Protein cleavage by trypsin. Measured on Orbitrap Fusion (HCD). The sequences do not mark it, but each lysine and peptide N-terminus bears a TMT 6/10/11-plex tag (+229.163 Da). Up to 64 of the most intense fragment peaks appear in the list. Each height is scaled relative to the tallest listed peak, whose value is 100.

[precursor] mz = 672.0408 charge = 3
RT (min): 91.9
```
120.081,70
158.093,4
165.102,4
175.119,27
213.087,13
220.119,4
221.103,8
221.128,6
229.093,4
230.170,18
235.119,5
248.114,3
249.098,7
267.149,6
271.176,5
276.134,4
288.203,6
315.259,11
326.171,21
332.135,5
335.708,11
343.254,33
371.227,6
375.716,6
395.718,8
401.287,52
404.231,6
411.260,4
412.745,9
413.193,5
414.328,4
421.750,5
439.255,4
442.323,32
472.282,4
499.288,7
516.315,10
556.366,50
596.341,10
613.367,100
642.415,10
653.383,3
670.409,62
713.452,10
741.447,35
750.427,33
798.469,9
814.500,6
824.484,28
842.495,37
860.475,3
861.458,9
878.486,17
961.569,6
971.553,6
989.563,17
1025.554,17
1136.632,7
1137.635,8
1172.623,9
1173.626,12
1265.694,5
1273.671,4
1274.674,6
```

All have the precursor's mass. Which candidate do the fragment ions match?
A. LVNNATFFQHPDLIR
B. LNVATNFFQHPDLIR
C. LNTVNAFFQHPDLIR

A, sequence LVNNATFFQHPDLIR. Matching b and y ions: 19 for A, 15 for B and 14 for C.

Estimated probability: 99%
Peak identities:
- 120.081: Imm-F
- 158.093: y1-NH3+
- 175.119: y1+
- 213.087: internal-PD
- 229.093: internal-NN
- 230.170: intact tag
- 235.119: internal-HP
- 271.176: y2-NH3+
- 276.134: internal-FQ
- 288.203: y2+
- 315.259: a1+
- 326.171: internal-PDL
- 343.254: b1+
- 375.716: y6++
- 401.287: y3+
- 413.193: internal-FQH
- 414.328: a2+
- 439.255: internal-PDLI
- 442.323: b2+
- 499.288: y4-NH3+
- 516.315: y4+
- 556.366: b3+
- 596.341: y5-NH3+
- 613.367: y5+
- 642.415: a4+
- 653.383: b4-NH3+
- 670.409: b4+
- 713.452: a5+
- 741.447: b5+
- 750.427: y6+
- 814.500: a6+
- 824.484: b6-H2O+
- 842.495: b6+
- 860.475: y7-H2O+
- 861.458: y7-NH3+
- 878.486: y7+
- 961.569: a7+
- 971.553: b7-H2O+
- 989.563: b7+
- 1025.554: y8+
- 1136.632: b8+
- 1137.635: b8+ M+1
- 1172.623: y9+
- 1173.626: y9+ M+1
- 1273.671: y10+